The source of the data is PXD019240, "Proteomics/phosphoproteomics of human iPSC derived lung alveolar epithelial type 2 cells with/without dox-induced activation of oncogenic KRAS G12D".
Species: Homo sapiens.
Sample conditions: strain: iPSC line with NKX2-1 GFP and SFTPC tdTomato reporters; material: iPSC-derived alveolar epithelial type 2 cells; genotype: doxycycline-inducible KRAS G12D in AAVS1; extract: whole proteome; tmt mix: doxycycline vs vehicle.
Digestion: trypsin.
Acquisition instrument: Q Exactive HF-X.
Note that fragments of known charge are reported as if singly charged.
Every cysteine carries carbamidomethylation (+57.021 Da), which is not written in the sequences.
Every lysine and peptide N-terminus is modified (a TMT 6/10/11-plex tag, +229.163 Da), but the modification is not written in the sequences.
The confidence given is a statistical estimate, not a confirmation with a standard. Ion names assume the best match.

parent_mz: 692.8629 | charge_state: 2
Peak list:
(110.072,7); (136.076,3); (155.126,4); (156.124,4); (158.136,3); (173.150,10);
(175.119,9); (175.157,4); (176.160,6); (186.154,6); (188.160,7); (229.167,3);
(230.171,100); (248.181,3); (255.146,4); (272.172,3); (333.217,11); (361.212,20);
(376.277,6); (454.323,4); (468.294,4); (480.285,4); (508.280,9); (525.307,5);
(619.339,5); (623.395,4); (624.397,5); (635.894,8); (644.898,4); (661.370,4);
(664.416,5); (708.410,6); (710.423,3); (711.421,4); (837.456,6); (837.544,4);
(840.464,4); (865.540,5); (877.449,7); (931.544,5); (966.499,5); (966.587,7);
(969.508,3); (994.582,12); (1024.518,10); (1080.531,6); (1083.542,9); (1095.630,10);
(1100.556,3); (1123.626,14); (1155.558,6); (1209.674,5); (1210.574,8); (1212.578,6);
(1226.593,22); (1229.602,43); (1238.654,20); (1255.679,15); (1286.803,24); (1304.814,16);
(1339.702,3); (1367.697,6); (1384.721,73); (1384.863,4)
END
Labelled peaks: y5 877.449, y6 +F 1024.518, b1 +M 361.212, b2 +F 508.280, b3 +K 865.540, b4 +E 994.582, b5 +E 1123.626, b6 2+ +N 619.339, a1 333.217, a2 480.285, a3 837.544, a4 966.587, a5 1095.630, p 1384.721, intact tag 230.171
Peptide: MFKEENE (prob. 0.99)
Modifications: only the fixed ones
Chemical formula: C55[13C]8H99N11[15N]2O19S
Cleavages seen: 6 of 6
Protein match: Geranylgeranyl pyrophosphate synthase (GGPS1, O95749)
Location: 294-300
Protein's organism: Homo sapiens
Order taken from the database: none